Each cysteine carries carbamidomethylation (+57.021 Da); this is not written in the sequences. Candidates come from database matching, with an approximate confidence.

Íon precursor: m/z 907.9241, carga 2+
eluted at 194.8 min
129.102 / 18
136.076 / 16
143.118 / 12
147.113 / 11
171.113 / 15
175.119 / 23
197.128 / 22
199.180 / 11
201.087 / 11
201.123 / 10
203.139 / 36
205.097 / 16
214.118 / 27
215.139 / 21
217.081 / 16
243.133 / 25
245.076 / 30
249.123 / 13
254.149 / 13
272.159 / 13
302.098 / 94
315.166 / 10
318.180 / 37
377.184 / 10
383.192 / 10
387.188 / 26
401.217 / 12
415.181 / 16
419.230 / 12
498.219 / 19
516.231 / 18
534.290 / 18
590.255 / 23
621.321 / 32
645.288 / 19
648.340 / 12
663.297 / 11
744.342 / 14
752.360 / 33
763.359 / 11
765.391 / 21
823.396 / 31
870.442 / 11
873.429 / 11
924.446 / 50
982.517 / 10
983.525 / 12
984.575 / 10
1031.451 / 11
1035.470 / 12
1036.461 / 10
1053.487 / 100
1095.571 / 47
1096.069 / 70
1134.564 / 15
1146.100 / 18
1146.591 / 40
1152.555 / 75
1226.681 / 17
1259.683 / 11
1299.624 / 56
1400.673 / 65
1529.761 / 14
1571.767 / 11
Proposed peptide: DEGLTFVETAMSSGGSVK
Assignment confidence: secure, 99%
Mods: none | Elemental formula: C76H123N19O30S | Calculated monoisotopic mass: 1813.8404 Da | Mass error: -3.7 ppm | Intensity explained: 58% | Bond coverage: 12 of 17 | Neutral mass: 1813.834 Da
What each peak is:
129.102 / 18 (y1-H2O)
136.076 / 16 (n/a)
143.118 / 12 (GL-CO internal)
147.113 / 11 (y1)
171.113 / 15 (GL internal)
175.119 / 23 (n/a)
197.128 / 22 (LT-H2O internal)
199.180 / 11 (n/a)
201.087 / 11 (n/a)
201.123 / 10 (n/a)
203.139 / 36 (n/a)
205.097 / 16 (n/a)
214.118 / 27 (n/a)
215.139 / 21 (LT internal)
217.081 / 16 (a2)
243.133 / 25 (n/a)
245.076 / 30 (b2)
249.123 / 13 (TF internal)
254.149 / 13 (GLT-H2O internal)
272.159 / 13 (GLT internal)
302.098 / 94 (b3)
315.166 / 10 (n/a)
318.180 / 37 (n/a)
377.184 / 10 (n/a)
383.192 / 10 (n/a)
387.188 / 26 (a4)
401.217 / 12 (n/a)
415.181 / 16 (b4)
419.230 / 12 (GLTF internal)
498.219 / 19 (b5-H2O)
516.231 / 18 (b5)
534.290 / 18 (y6)
590.255 / 23 (n/a)
621.321 / 32 (y7)
645.288 / 19 (b6-H2O)
648.340 / 12 (n/a)
663.297 / 11 (b6)
744.342 / 14 (n/a)
752.360 / 33 (y8)
763.359 / 11 (n/a)
765.391 / 21 (n/a)
823.396 / 31 (y9)
870.442 / 11 (n/a)
873.429 / 11 (n/a)
924.446 / 50 (y10)
982.517 / 10 (n/a)
983.525 / 12 (n/a)
984.575 / 10 (n/a)
1031.451 / 11 (n/a)
1035.470 / 12 (y11-H2O)
1036.461 / 10 (y11-NH3)
1053.487 / 100 (y11)
1095.571 / 47 (n/a)
1096.069 / 70 (n/a)
1134.564 / 15 (n/a)
1146.100 / 18 (n/a)
1146.591 / 40 (n/a)
1152.555 / 75 (y12)
1226.681 / 17 (n/a)
1259.683 / 11 (n/a)
1299.624 / 56 (y13)
1400.673 / 65 (y14)
1529.761 / 14 (n/a)
1571.767 / 11 (n/a)

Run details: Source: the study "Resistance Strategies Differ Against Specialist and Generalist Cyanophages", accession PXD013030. Enzyme: trypsin. Instrument: Q Exactive (fragmentation by HCD).